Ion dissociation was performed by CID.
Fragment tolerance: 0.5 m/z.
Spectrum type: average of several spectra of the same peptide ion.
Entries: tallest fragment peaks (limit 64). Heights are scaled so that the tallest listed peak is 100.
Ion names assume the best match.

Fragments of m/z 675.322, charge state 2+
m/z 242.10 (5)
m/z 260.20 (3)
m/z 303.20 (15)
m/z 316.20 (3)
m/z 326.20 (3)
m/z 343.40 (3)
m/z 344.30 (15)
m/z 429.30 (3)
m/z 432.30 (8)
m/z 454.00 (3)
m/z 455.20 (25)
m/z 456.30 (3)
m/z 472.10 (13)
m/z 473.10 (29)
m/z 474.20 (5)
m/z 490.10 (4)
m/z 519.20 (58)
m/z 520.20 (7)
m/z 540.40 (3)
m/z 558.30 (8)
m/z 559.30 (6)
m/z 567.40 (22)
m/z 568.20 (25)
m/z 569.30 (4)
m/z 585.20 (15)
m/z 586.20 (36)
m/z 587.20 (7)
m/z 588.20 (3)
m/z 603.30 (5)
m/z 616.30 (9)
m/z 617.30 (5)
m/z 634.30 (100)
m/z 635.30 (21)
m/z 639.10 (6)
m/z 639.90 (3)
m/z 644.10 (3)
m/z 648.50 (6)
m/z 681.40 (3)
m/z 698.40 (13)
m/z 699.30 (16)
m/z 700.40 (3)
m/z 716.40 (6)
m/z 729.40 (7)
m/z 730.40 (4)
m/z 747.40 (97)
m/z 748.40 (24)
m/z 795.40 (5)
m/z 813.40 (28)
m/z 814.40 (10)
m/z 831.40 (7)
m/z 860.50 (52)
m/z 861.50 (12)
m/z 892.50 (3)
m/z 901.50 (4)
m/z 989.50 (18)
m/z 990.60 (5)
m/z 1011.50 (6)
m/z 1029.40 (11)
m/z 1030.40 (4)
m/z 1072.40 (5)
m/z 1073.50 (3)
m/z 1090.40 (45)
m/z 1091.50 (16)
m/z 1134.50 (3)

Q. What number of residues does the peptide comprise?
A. 11 residues.

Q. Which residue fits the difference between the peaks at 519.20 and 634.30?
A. Here the gap is 115.10, a match for aspartate (D) with its residue mass of 115.03.

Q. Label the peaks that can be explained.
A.
ion	m/z
y2	303.20
y3	432.30
y4	519.20
y5	634.30
y6	747.40
y7	860.50
y8	989.50
y9	1090.40
b2	260.20
b4	490.10
b5	603.30
b6	716.40
b7	831.40
y5-H2O	616.30
y6-H2O	729.40
b2-H2O	242.10
b4-H2O	472.10
b4-NH3	473.10
b5-H2O	585.20
b5-NH3	586.20
b6-H2O	698.40
b6-NH3	699.30
b7-H2O	813.40
b8-NH3	901.50
b9-H2O	1029.40
b4-NH3 13C	474.20
y4 13C	520.20
b5-NH3 13C	587.20
y5 13C	635.30
b6-NH3 13C	700.40
y6 13C	748.40
y7 13C	861.50
y8 13C	990.60
y9 13C	1091.50

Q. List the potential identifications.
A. QMTELLDSEQR [very strong, 99%]

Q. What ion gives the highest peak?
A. You are looking at y5 at m/z 634.30, which corresponds to the last 5 residues (DSEQR), charge 1+.

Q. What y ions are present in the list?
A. y2, y3, y4, y5, y6, y7, y8 and y9.

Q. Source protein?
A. Sensor histidine kinase CpxA (cpxA, P0AE82), residues 34 to 44.

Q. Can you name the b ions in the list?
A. b2, b4, b5, b6 and b7.